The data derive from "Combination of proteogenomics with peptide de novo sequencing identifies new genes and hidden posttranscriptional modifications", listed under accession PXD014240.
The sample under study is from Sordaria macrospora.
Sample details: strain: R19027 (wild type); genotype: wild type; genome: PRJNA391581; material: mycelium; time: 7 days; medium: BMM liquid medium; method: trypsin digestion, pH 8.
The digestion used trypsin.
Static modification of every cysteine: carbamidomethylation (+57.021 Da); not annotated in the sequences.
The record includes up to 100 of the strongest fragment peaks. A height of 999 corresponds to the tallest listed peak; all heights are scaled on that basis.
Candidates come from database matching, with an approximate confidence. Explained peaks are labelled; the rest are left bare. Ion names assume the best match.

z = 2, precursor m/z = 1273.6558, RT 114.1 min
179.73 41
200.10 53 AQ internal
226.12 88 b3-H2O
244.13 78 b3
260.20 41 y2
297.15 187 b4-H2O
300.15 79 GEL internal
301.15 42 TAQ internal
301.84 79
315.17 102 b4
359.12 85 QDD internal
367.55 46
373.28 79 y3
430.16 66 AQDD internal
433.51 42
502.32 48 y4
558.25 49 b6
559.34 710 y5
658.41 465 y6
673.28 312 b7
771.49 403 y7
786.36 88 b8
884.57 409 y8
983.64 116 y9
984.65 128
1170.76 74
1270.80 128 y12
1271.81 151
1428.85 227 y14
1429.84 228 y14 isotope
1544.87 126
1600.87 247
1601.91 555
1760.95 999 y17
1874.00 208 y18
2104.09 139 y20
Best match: AATAQDDICGDGTTSVVLLVGELLK
ID confidence: 99%
Modified residues: only the fixed ones
Chemical formula: C108H184N28O40S
Monoisotopic mass: 2545.2945 Da
Precursor mass error: +1.0 ppm
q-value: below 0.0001
Protein: T-complex protein 1 subunit zeta (SMACR_06051, A0A8S8ZLC5)
Protein positions: 80-104
Precursor neutral mass: 2545.297 Da